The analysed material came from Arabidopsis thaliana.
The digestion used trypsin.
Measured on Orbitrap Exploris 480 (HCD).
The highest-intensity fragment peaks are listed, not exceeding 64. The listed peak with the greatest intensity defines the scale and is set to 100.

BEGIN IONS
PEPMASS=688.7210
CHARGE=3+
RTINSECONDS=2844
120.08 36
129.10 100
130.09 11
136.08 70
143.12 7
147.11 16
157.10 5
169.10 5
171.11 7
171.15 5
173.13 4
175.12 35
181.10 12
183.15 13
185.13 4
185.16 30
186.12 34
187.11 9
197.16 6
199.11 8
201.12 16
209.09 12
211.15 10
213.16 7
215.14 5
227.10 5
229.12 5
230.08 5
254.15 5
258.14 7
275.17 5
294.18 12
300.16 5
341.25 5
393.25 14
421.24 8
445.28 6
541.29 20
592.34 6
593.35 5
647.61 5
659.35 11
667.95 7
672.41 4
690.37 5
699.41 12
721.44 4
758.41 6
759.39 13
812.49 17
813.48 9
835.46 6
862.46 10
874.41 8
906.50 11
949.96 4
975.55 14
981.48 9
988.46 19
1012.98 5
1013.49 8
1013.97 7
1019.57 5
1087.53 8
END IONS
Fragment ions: y1 = 175.12, y3^2 = 181.10, y6 = 672.41, y7^2 = 393.25, y15^2 = 862.46, b3 = 341.25, b2-NH3 = 211.15
Best hit: KVLPWDGKEEPLLVVADR
P(correct): 90%
Modified residues: none; Theoretical neutral mass: 2063.1415 Da; Error: -0.2 ppm; Bonds covered: 5 of 17
Probably co-isolated: KLASLADLYVNDAFGTAHR/3 at m/z 688.03, with y5 = 541.29, b7 = 699.41, y7 = 759.39, b8 = 812.49, y9 = 988.46, y10 = 1087.53